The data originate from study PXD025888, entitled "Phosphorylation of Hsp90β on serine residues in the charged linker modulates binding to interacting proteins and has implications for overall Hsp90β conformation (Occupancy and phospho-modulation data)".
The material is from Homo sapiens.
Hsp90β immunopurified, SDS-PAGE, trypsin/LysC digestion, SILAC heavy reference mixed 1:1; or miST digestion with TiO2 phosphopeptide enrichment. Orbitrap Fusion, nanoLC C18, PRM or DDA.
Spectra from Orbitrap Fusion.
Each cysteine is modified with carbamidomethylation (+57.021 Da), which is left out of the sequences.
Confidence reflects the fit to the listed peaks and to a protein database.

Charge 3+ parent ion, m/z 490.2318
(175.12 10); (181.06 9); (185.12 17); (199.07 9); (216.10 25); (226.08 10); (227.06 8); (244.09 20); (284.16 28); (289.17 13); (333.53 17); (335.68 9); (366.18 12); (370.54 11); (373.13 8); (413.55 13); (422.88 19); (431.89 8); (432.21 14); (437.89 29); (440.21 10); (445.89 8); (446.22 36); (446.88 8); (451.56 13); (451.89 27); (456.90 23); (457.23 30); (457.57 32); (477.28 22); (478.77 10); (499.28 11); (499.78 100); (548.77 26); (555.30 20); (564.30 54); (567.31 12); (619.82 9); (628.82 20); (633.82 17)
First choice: NEEPVR[Label:13C(6)15N(4)]S[Phospho]PERR[Label:13C(6)15N(4)]
Confidence in the match: confident
PTMs: a heavy SILAC label on R6, phosphorylation on S7 and a heavy SILAC label on R11 | Theoretical neutral mass: 1467.6734 Da | Error: +0.1 ppm | Bonds covered: 4 of 10 | Protein match: SWI/SNF complex subunit SMARCC1 (SMARCC1, Q92922) | Position in protein: 304-314
Fragment annotation: {"185.12": "y1", "216.10": "a2", "226.08": "b2-H2O", "227.06": "b2-NH3", "244.09": "b2", "284.16": "y4++", "366.18": "y8+++", "373.13": "b3", "457.57": "p-H3PO4+++", "499.78": "y8-H3PO4++", "548.77": "y8++", "564.30": "y9-H3PO4++", "567.31": "y4", "628.82": "y10-H3PO4++"}